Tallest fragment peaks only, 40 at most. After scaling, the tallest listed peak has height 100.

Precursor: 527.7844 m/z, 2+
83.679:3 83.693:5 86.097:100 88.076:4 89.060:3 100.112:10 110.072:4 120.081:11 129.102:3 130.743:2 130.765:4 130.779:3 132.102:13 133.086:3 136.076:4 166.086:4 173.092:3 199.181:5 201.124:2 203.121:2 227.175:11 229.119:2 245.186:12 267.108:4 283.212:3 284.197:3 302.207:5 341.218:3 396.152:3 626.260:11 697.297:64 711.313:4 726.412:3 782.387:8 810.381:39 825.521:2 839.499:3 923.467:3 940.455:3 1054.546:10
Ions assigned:
  86.097 imm L/I
  110.072 imm H
  132.102 y1
  227.175 y2-18
  245.186 y2
  267.108 b2
  284.197 internal-VAL
  396.152 b3
  626.260 b5
  697.297 b6
  782.387 a7
  810.381 b7
  923.467 b8
Call: HEEMVALLL (very high)
Precursor error: +1.3 ppm
Explained intensity: 71%
Bond coverage: 6 of 8
Neutral mass: 1053.554 Da
Order taken from the database: H1-E2, M4-V5

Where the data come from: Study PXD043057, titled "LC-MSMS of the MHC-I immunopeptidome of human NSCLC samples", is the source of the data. Sample: Homo sapiens. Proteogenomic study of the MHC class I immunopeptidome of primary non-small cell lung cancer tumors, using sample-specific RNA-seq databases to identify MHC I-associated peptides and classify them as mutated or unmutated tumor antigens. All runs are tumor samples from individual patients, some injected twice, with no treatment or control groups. Peptides analyzed as is, no protease digest. These spectra were measured on orbitrap.